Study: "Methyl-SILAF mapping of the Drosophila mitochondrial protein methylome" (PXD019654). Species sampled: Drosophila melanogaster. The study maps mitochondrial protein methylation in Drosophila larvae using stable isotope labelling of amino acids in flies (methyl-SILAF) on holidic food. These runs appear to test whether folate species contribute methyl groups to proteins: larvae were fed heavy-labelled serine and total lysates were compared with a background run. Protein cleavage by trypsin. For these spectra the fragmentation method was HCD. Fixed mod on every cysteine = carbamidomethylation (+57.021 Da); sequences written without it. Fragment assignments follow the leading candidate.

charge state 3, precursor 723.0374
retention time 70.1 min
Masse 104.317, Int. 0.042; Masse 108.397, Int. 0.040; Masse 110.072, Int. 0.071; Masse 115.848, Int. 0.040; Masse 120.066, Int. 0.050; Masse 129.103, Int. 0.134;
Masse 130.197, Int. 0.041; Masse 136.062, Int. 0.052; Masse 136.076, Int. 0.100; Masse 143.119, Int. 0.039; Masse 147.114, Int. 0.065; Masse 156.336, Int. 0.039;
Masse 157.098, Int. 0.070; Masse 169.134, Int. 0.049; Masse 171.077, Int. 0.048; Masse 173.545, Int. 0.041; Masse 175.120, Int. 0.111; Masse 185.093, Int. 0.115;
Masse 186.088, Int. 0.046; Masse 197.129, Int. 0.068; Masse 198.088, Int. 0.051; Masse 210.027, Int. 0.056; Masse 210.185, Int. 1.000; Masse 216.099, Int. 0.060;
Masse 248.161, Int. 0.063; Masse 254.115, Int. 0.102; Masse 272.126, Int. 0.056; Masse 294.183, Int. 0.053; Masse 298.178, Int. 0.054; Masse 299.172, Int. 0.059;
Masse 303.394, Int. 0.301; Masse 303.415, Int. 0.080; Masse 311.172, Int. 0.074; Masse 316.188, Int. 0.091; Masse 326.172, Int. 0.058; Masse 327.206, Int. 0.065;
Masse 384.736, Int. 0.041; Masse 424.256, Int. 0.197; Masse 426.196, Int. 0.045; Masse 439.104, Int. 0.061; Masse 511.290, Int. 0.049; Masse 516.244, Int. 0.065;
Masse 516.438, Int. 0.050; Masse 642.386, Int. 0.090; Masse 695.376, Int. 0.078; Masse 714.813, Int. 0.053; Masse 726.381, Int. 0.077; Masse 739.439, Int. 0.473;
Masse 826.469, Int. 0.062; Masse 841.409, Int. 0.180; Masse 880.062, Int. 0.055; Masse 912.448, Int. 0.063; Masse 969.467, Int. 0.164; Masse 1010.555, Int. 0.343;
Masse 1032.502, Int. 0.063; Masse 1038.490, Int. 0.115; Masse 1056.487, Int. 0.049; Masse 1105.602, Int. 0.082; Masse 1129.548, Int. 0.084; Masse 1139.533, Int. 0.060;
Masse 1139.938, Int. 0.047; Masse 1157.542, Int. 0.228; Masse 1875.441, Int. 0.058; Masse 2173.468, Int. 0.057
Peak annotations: 120.066 y1 +T; 316.188 y3 +PV; 642.386 y6 +PTK; 739.439 y7 +P; 826.469 y8 +S; 1010.555 y10 +PS; 516.244 b4; 726.381 b6 +PL; 841.409 b7 +D; 912.448 b8 +A; 969.467 b9 +G; 1157.542 b11 +ST; 298.178 y3-H2O; 1038.490 b10-H2O; 1139.533 b11-H2O; 1129.548 a11; 198.088 AGS-H2O internal; 216.099 AGS internal; 254.115 PSS-H2O internal; 272.126 PSS internal; 326.172 PLD internal; 327.206 PTK internal; 424.256 PPTK internal
Shortlist:
* ERTEPLDAGSTPSSPPTKPVT, probability 99%
Chemical formula: C92H151N25O35
Calculated mass: 2166.0804 Da
Error: +4.6 ppm
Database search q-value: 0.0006
Protein match: AFG3 like matrix AAA peptidase subunit 2, isoform A (Afg3l2, Q8T4G5)
Peptide ends: one end was not made by the enzyme